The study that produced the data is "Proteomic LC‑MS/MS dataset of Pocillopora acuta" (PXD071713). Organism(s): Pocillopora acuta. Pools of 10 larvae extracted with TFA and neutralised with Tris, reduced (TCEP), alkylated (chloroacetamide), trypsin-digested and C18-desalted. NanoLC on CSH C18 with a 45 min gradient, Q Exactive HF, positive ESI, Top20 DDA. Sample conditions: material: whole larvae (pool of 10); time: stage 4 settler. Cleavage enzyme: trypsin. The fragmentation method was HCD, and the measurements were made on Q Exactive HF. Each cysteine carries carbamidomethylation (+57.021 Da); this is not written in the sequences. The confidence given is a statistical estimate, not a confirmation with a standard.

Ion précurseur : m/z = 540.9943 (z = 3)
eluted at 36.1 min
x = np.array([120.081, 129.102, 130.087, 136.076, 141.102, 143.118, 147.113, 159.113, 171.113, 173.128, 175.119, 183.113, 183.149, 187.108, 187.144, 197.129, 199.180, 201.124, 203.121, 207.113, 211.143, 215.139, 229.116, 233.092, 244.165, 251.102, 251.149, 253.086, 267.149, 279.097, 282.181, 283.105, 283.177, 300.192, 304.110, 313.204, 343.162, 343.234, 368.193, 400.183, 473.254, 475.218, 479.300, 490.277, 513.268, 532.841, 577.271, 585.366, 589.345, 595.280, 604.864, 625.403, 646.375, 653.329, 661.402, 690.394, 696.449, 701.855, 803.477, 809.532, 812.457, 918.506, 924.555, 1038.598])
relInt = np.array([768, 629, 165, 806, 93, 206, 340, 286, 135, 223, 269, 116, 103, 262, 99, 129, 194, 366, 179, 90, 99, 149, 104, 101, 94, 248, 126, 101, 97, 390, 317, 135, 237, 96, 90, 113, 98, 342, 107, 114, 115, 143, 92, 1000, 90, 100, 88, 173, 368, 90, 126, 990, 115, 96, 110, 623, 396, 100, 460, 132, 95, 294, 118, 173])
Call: VSLLGLNDLAPGKPVK [firm, 99%]
PTMs: none; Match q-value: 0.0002
Ion assignments: y1 (147.11), y3 (343.23), y6 (625.40), y6 2+ (313.20), y7 (696.45), y8 (809.53), y9 (924.56), y10 (1038.60), y12 2+ (604.86), y13 2+ (661.40), b2 (187.11), b3 (300.19), b8 (812.46), y1-H2O (129.10), y1-NH3 (130.09), b3-H2O (282.18), a2 (159.11), int PGK (283.18), int LND (343.16), int GLND (400.18), int PGKPV (479.30)